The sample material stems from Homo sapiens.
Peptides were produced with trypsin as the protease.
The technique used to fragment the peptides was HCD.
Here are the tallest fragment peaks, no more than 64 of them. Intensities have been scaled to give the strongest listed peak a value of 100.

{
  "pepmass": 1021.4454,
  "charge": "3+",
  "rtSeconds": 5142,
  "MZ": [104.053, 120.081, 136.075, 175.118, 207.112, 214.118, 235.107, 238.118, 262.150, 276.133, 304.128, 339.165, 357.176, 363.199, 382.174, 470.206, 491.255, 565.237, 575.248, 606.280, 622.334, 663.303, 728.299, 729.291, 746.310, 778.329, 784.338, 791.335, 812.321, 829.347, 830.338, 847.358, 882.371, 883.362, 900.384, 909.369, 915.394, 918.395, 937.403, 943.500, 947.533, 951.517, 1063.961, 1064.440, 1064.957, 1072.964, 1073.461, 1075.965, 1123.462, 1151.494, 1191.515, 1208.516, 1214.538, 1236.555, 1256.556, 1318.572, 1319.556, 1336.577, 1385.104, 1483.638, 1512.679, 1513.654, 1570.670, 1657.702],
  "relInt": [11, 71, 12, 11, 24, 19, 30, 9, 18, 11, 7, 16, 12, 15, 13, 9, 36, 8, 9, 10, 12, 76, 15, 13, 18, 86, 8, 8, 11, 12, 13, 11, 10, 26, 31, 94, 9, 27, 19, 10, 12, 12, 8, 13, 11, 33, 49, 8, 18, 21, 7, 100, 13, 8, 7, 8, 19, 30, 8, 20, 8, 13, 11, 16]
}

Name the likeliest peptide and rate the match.
SFFSNYTAPSATMSSFQGELMDGDQTSR
Reliability: 99%

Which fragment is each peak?
104.053 imm(M), 120.081 imm(F), 136.075 imm(Y), 175.118 y1, 207.112 a2, 235.107 b2, 262.150 y2, 276.133 int FQ, 357.176 int TAPS, 363.199 y3, 382.174 b3, 491.255 y4, 565.237 b5-H2O, 575.248 int PSATMS, 606.280 y5, 663.303 y6, 728.299 b6-H2O, 729.291 b6-NH3, 746.310 b6, 778.329 y7, 830.338 b7-NH3, 847.358 b7, 900.384 b8-H2O, 909.369 y8, 918.395 b8, 1063.961 y20-H2O++, 1064.440 y20-NH3++, 1072.964 y20++, 1073.461 y20++ M+1, 1151.494 y10, 1208.516 y11, 1256.556 b12-H2O, 1318.572 y12-H2O, 1319.556 y12-NH3, 1336.577 y12, 1483.638 y13, 1570.670 y14, 1657.702 y15

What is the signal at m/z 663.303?
Peak at m/z 663.303, assigned y6: the last 6 residues (GDQTSR), charge 1+.